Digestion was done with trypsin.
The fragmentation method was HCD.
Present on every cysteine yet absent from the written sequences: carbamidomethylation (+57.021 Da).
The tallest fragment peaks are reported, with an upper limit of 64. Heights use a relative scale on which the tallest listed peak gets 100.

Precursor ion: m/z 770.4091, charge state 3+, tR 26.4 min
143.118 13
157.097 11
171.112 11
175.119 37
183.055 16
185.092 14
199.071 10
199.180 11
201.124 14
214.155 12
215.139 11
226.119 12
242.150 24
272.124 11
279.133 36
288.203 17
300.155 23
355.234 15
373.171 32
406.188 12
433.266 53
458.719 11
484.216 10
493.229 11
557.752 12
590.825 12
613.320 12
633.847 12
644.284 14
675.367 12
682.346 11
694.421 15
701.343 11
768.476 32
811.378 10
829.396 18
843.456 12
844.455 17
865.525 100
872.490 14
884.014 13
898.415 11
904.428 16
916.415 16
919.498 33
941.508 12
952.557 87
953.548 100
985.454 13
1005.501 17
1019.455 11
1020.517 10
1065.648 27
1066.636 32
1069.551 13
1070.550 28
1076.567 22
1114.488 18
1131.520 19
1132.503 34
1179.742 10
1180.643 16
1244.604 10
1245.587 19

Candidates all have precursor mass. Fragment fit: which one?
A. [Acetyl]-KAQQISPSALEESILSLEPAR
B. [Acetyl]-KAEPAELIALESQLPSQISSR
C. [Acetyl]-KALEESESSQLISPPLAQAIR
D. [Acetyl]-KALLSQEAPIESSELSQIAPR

Chosen: C ([Acetyl]-KALEESESSQLISPPLAQAIR). The number of matched b and y ions is 4 for A, 3 for B, 16 for C and 4 for D.

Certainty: strong, 90%
Peak annotations: {"865.525": "y8", "952.557": "y9", "433.266": "y8²⁺", "175.119": "y1", "768.476": "y7", "1065.648": "y10", "242.150": "b2", "1131.520": "b10", "829.396": "b7", "1114.488": "b10-NH3", "288.203": "y2", "916.415": "b8", "355.234": "b3", "201.124": "internal IS", "185.092": "internal SP", "143.118": "a1", "985.454": "b9-H2O", "406.188": "b7-H2O²⁺", "557.752": "b10-NH3²⁺", "613.320": "b5", "214.155": "a2", "898.415": "b8-H2O", "171.112": "b1", "157.097": "internal SP-CO", "493.229": "b9-H2O²⁺", "458.719": "b8²⁺", "682.346": "b6-H2O", "811.378": "b7-H2O", "1244.604": "b11"}